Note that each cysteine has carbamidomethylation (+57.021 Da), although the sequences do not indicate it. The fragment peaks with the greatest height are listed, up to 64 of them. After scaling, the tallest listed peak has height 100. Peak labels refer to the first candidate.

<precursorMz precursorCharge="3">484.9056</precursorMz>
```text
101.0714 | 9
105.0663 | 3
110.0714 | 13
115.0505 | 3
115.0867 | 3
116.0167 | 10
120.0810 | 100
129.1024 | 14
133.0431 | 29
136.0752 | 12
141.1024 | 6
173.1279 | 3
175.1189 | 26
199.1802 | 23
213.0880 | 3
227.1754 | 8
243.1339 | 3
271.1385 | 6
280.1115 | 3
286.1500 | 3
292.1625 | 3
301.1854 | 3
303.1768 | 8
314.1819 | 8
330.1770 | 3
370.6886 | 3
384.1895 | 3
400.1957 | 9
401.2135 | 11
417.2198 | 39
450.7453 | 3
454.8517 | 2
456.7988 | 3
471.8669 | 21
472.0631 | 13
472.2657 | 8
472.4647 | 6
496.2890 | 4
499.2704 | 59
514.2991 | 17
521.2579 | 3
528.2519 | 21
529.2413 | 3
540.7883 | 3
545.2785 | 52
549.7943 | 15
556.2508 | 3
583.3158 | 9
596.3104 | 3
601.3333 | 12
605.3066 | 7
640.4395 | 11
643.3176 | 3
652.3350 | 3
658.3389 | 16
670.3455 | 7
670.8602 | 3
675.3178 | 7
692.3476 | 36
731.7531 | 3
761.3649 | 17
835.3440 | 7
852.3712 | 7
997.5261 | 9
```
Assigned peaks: 101.0714 [immonium Q] | 120.0810 [immonium F] | 133.0431 [immonium C(cam)] | 175.1189 [y1+] | 286.1500 [y2-NH3+] | 292.1625 [b5-H2O++] | 303.1768 [y2+] | 314.1819 [b2+] | 384.1895 [b3-NH3+] | 400.1957 [y3-NH3+] | 401.2135 [b3+] | 417.2198 [y3+] | 496.2890 [b4-H2O+] | 514.2991 [b4+] | 528.2519 [y4-NH3+] | 545.2785 [y4+] | 583.3158 [b5-H2O+] | 601.3333 [b5+] | 675.3178 [y5-NH3+] | 692.3476 [y5+] | 761.3649 [b6+] | 835.3440 [y6-NH3+] | 852.3712 [y6+]
What it could be:
1. K(gg)ASLSCFQNQR (99%)
Modifications: a diglycine remnant of ubiquitin on K1 | Formula: C59H97N21O20S | Monoisotopic mass: 1451.6939 Da | Error: +0.7 ppm | Explained intensity: 57% | Bonds covered: 9 of 10 | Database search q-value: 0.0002 | Order not fixed by the main ion series: K1-A2

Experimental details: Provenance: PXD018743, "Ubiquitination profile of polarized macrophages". Sample from Mus musculus. Sample conditions: material: macrophages; treatment: interleukin-4; extract: K-ε-GG ubiquitin remnant peptide enrichment. The protease used was trypsin. Tandem mass spectra were obtained on Q Exactive by means of HCD fragmentation.